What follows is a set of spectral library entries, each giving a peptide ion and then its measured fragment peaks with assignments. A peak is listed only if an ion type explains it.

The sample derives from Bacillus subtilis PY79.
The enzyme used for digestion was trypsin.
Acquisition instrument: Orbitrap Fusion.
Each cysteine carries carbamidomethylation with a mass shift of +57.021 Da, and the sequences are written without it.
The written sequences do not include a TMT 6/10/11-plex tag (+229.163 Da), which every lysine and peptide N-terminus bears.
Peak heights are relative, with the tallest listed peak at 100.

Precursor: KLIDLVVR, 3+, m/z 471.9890
175.120 18 y1
230.171 32 cleaved tag
486.342 22 y4
559.436 11 a1
587.431 11 b1
601.370 7 y5
672.520 9 a2
700.516 8 b2
714.455 5 y6
785.605 4 a3
813.601 5 b3
827.538 9 y7
928.627 100 b4
1013.719 4 a5
1041.711 35 b5
1112.785 5 a6
1140.776 12 b6
1413.961 71 p
Probability: 0.99

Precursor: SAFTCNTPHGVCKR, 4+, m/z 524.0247
110.072 6 imm. H
120.081 12 imm. F
133.043 11 imm. C(cam)
175.119 5 y1
230.171 11 cleaved tag
235.120 6 int PH
317.203 5 b1
360.246 5 a2
388.241 30 b2
507.315 9 a3
535.310 42 b3
608.362 6 a4
618.347 17 b4-H2O
636.357 25 b4
768.393 5 a5
796.388 11 b5
831.473 7 y5-NH3
848.499 40 y5
910.432 11 b6
968.535 8 y6-NH3
985.560 58 y6
1065.586 8 y7-NH3
1082.609 100 y7
1165.649 6 y8-H2O
1183.657 15 y8
1280.682 9 y9-NH3
1297.703 15 y9
1440.709 8 y10-NH3
1457.735 9 y10
Probability: 0.99

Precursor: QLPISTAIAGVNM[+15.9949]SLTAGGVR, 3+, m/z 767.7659
175.120 13 y1
230.171 20 cleaved tag
358.230 34 b1
388.232 10 y4
443.320 6 a2
459.269 14 y5
471.315 100 b2
560.317 19 y6
568.367 63 b3
653.457 17 a4
673.401 14 y7
681.452 52 b4
750.473 29 b5-H2O
760.434 27 y8
843.470 13 y9-CH4SO
851.521 46 b6-H2O
869.531 18 b6
912.574 8 a7
922.559 25 b7-H2O
940.570 43 b7
957.514 32 y10-CH4SO
1021.513 6 y10
1053.652 11 b8
1113.603 34 y12-CH4SO
1124.686 6 b9
1177.599 6 y12
1184.640 11 y13-CH4SO
Probability: 0.99

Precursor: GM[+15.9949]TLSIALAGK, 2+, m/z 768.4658
230.171 63 cleaved tag
287.193 7 b1
376.277 20 y1
433.299 24 y2
471.277 8 b3-CH4SO
504.336 22 y3
584.363 14 b4-CH4SO
617.421 15 y4
671.395 28 b5-CH4SO
688.458 27 y5
735.395 5 b5
736.469 100 p-CH4SO²⁺
784.478 16 b6-CH4SO
801.541 11 y6
855.516 31 b7-CH4SO
888.573 15 y7
968.599 19 b8-CH4SO
1001.658 30 y8
1039.637 12 b9-CH4SO
1102.705 6 y9
Probability: 0.99

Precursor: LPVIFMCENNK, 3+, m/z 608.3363
120.081 63 imm. F
133.044 10 imm. C(cam)
230.171 86 cleaved tag
315.260 16 a1
343.255 52 b1
376.277 62 y1
490.320 20 y2
511.383 11 a3
539.377 58 b3
604.364 30 y3
624.467 15 a4
652.462 100 b4
733.408 21 y4
771.535 9 a5
799.531 59 b5
893.438 20 y5
930.575 11 b6
Probability: 0.99